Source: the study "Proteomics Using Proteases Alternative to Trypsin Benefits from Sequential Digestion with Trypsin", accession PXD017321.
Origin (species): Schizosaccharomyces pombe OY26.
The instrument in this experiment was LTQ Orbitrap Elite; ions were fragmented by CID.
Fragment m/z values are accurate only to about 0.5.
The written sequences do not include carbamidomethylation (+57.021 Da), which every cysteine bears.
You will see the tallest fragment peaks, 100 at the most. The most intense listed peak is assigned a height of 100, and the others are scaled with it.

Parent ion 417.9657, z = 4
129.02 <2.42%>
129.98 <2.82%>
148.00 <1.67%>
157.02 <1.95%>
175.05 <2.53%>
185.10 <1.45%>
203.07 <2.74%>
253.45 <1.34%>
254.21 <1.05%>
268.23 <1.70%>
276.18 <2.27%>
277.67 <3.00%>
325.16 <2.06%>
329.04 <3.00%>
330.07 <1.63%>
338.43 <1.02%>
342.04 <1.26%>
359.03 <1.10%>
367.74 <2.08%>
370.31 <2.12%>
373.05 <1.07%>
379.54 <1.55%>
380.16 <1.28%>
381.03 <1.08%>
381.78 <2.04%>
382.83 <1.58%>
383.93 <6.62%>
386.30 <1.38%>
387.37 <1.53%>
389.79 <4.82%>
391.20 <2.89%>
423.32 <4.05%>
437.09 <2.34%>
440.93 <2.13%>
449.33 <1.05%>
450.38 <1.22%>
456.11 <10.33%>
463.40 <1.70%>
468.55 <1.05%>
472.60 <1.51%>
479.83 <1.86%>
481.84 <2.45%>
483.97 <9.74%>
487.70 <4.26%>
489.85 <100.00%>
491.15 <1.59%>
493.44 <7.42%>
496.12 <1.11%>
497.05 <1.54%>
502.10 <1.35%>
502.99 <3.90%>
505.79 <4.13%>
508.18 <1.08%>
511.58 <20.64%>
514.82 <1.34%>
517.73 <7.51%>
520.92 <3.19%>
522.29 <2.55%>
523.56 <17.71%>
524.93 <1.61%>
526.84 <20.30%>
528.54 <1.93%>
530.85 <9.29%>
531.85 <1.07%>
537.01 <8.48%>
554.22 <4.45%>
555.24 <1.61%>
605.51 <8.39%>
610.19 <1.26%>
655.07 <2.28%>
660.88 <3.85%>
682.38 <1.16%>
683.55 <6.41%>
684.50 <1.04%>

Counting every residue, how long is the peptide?
Its length is 14 residues.

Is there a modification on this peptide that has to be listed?
No, nothing to report.

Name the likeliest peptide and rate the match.
  TTTGVHNLYKMFKE - 99%

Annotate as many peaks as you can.
y(12)+++	489.85
y(13)+++	523.56
y(11)+++	456.11
y(12)-H2O+++ or y(12)-NH3+++	483.97
y(8)++	537.01
y(9)++	605.51
y(11)++	683.55
y(4)+	554.22
b(2)+	203.07
a(2)+	175.05
y(10)++	655.07
y(4)+ M+1	555.24

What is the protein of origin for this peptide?
Adenosylhomocysteinase (pi047, O13639), residues 158 to 171.

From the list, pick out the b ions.
b2.

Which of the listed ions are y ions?
y4, y8, y9, y10, y11, y12 and y13.

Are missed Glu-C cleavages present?
It has none.